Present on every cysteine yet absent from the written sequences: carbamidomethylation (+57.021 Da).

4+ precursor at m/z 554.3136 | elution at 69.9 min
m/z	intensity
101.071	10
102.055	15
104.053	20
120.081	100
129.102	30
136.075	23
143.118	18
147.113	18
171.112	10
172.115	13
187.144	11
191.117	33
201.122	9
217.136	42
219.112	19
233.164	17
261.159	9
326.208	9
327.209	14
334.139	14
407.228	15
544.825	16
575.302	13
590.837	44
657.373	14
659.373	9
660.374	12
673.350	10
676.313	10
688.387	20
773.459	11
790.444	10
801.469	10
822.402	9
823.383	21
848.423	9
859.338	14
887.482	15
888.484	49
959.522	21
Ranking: {"MILTIHDPIPPKGQGIENIK": "60%"}
Explained peaks: 590.837 y11++, 217.136 a2, 129.102 y1-H2O, 104.053 imm(M), 147.113 y1, 102.055 imm(E), 657.373 y18+++, 101.071 imm(Q)

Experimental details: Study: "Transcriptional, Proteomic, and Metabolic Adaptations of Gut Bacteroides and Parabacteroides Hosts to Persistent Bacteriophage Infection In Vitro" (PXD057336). Digest: trypsin. Acquired on Orbitrap Exploris 480 with HCD.